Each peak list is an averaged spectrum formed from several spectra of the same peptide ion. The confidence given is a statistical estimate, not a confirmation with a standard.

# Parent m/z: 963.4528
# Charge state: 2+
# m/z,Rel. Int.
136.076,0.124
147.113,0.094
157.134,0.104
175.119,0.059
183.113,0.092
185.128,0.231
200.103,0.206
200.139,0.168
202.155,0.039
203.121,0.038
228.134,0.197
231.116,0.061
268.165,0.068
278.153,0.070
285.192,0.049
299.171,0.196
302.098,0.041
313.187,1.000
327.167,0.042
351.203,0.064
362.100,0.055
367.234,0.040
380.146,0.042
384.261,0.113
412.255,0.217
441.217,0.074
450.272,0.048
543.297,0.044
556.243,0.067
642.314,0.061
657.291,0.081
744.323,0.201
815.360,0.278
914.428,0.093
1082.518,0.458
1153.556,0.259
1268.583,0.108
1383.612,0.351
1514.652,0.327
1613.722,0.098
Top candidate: IAQVMN[+0.9840]DAPAVASTDYMK (99%)
Formula: C82H132N20O29S2
Protein: Pyruvate dehydrogenase E1 component (aceE, P0AFG8)
Species: Escherichia coli
Order taken from the database: I1-A2, P9-A10
Labelled peaks: y1 at 147.113; y2 at 278.153; y3 at 441.217; y4 at 556.243; y5 at 657.291; y6 at 744.323; y7 at 815.360; y8 at 914.428; y10 at 1082.518; y11 at 1153.556; y12 at 1268.583; y13 at 1383.612; y14 at 1514.652; y15 at 1613.722; b2 at 185.128; b3 at 313.187; b4 at 412.255; b5 at 543.297; a2 at 157.134; a3 at 285.192; a4 at 384.261; internal-AQ at 200.103; internal-QV-CO at 200.139; internal-VM-CO at 203.121; internal-QV at 228.134; internal-VM at 231.116; internal-PAV at 268.165; internal-AQV at 299.171; internal-N[+0.9840]DA at 302.098; internal-MN[+0.9840]D at 362.100; internal-TDY at 380.146; Imm-Y at 136.076

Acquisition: Taxonomy: Escherichia coli. MS/MS fragmentation: HCD.